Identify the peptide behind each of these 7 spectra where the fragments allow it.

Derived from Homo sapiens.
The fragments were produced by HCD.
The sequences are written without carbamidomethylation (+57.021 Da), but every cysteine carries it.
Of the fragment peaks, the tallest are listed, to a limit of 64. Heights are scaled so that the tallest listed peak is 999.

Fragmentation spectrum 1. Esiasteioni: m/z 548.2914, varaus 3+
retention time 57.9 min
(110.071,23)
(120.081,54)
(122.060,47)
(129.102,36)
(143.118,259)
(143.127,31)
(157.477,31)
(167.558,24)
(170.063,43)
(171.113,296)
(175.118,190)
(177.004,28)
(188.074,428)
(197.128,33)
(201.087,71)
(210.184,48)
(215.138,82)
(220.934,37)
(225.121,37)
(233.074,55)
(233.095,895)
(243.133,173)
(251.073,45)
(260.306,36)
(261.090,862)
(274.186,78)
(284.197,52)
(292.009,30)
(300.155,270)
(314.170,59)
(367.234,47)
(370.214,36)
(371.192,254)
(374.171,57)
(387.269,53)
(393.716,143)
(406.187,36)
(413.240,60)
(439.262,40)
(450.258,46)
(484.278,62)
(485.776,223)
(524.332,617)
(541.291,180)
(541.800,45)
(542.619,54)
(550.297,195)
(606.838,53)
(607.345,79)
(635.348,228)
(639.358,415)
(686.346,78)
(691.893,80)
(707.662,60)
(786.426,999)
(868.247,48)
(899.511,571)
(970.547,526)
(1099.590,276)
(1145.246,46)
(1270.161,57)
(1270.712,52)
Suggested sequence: MELGLEAIFDHIVR
Assignment confidence: 0.99
Chemical formula: C74H119N19O21S
Fragment matches:
786.426,y6
233.095,a2
261.090,b2
524.332,y4
899.511,y7
970.547,y8
639.358,y5
171.113,int(LG)
1099.590,y9
300.155,int(ELG)
143.118,int(LG-CO)
371.192,int(GLEA)
635.348,y11(2+)
485.776,y8(2+)
550.297,y9(2+)
175.118,y1
541.291,y9-H2O(2+)
243.133,int(EL)
393.716,y6(2+)
215.138,int(EL-CO)
691.893,y12(2+)
607.345,y10(2+)+i
274.186,y2
201.087,int(EA)
413.240,int(ELGL)
314.170,int(LEA)
374.171,b3
542.619,precursor-NH3(3+)
120.081,immonium F
387.269,y3
606.838,y10(2+)
284.197,int(LGL)
450.258,y7(2+)
225.121,int(EL-H2O)
110.071,immonium H

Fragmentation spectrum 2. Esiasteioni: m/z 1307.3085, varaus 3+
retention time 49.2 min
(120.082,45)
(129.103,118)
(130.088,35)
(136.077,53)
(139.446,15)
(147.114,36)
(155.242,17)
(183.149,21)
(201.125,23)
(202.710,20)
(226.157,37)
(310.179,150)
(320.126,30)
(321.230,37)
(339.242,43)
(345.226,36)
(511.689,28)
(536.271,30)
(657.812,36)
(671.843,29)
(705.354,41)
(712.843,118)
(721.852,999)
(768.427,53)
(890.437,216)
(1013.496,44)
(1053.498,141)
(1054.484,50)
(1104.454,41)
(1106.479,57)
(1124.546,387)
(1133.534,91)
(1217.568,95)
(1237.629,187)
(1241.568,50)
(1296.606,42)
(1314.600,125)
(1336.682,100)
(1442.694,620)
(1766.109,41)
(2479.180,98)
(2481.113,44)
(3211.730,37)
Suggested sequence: DSHHRELQAGTPLSLFGDTYETQVIAYGQGSSEGLR
Assignment confidence: 0.60
Fragment matches:
721.852,b13(2+)
1442.694,b13
1124.546,y11
890.437,y9
1237.629,y12
1053.498,y10
712.843,b13-H2O(2+)
1336.682,y13
136.077,immonium Y
120.082,immonium F
705.354,y7
345.226,y3
320.126,int(FGD)
201.125,int(LS)

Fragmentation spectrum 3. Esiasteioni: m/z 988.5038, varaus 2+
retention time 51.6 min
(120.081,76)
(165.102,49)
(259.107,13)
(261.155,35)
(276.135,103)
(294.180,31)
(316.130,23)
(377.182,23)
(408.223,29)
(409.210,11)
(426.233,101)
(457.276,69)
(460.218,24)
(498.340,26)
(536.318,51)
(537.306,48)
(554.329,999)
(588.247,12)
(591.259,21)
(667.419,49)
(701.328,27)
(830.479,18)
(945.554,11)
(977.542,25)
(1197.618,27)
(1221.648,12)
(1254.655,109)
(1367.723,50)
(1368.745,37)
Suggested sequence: FQTTMLGGYFYIPPVNK
Assignment confidence: 0.99
Chemical formula: C95H138N20O24S
Fragment matches:
554.329,y5
1254.655,y11
276.135,b2
120.081,immonium F
457.276,y4
1367.723,y12
667.419,y6
537.306,y5-NH3
261.155,y2
294.180,int(PPV)
408.223,int(PPVN)
1197.618,y10
977.542,y8
460.218,b4-H2O
377.182,b3
591.259,b5-H2O
830.479,y7
259.107,b2-NH3

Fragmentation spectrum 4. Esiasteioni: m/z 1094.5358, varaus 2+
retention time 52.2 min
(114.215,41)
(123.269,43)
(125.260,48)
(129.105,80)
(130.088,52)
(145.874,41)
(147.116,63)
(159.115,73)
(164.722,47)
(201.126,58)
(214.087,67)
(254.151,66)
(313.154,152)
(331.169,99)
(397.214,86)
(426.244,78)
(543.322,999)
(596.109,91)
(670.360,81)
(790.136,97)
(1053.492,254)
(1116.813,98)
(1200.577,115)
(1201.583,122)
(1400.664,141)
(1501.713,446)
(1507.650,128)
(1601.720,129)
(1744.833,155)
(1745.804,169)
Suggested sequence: GSSVLGSVTAEFSYMEPGELK
Assignment confidence: 0.90
Chemical formula: C96H150N22O34S
Fragment matches:
543.322,y5
1501.713,y13
1744.833,y16
313.154,b4-H2O
1400.664,y12
1201.583,y10+i
1200.577,y10
331.169,b4
397.214,int(PGEL)
129.105,y1-H2O
426.244,b5-H2O
214.087,b3-H2O
147.116,y1
201.126,int(VT)
130.088,y1-NH3

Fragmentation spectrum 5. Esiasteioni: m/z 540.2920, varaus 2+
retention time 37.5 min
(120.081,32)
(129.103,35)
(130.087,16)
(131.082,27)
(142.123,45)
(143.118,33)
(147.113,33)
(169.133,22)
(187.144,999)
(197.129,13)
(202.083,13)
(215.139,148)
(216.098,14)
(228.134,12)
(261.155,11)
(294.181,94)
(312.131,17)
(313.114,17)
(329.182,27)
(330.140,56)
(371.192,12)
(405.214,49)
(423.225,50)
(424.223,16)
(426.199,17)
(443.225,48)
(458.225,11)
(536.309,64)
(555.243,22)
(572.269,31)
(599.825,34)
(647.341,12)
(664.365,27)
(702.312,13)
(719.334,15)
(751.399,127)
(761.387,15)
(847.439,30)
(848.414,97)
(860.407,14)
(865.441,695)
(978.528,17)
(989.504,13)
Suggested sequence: TINSQLEFK
Assignment confidence: 0.99
Chemical formula: C48H78N12O16
Fragment matches:
187.144,a2
865.441,y7
215.139,b2
751.399,y6
848.414,y7-NH3
294.181,y2
536.309,y4
330.140,int(NSQ)
423.225,y3
405.214,y3-H2O
443.225,int(INSQ)
129.103,y1-H2O
147.113,y1
120.081,immonium F
329.182,b3
664.365,y5
312.131,int(NSQ-H2O)
978.528,y8
424.223,y7-H2O(2+)
130.087,y1-NH3
216.098,int(SQ)
202.083,int(NS)
197.129,b2-H2O
647.341,y5-NH3
228.134,int(IN)
371.192,int(QLE)
458.225,int(SQLE)

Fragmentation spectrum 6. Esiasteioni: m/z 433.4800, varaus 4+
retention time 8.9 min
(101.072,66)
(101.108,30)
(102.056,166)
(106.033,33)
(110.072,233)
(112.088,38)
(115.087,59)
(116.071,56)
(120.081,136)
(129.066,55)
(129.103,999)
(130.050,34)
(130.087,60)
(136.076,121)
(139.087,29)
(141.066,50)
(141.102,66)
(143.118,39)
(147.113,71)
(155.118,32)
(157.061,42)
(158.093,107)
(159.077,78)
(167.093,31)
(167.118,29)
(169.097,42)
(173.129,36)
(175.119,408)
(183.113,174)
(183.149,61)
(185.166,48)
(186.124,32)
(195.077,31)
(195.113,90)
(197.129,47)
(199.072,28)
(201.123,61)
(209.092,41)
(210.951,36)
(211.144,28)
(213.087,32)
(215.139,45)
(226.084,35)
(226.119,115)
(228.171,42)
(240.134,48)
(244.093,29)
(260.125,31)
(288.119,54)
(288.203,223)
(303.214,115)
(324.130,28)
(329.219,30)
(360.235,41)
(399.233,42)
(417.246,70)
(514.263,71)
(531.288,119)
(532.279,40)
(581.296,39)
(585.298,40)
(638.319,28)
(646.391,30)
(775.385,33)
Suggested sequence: [Carbamyl]-IMEPSPFKQVNELR
Assignment confidence: 0.90
Chemical formula: C76H123N21O23S
Fragment matches:
129.103,a1
175.119,y1
288.203,y2
102.056,immonium E
120.081,immonium F
531.288,y4
158.093,y1-NH3
514.263,y4-NH3
417.246,y3
101.072,immonium Q
399.233,y3-H2O
112.088,immonium R-NH3
226.084,int(NE-H2O)
101.108,immonium K
244.093,int(NE)

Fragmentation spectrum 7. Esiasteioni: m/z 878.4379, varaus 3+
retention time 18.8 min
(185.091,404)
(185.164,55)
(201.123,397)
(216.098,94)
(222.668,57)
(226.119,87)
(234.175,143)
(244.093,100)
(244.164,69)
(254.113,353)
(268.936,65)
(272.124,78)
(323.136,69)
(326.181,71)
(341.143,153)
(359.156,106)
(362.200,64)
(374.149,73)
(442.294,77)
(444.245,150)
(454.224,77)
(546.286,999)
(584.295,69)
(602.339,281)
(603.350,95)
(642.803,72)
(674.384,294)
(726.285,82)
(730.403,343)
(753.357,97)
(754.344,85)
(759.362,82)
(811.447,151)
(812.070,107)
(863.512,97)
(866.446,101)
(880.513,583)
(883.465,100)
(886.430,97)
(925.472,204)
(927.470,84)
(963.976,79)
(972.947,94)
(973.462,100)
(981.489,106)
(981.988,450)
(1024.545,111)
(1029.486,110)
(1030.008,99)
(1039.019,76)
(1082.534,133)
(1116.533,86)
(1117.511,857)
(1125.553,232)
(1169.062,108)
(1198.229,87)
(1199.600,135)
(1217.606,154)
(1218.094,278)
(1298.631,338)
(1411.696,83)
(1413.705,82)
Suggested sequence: TVPSSSLGTQTYICNVNHKPSNTK
Assignment confidence: 0.90
Chemical formula: C111H181N33O39S
Fragment matches:
546.286,y5
201.123,b2
254.113,int(PSS-H2O)
1298.631,y11
674.384,y6
925.472,y8
811.447,y7
1024.545,y9
359.156,int(PSSS)
981.489,y17(2+)
972.947,y17-NH3(2+)
1116.533,y20-NH3(2+)
1411.696,y12
272.124,int(PSS)
454.224,b5-H2O
374.149,int(CNV)
362.200,y3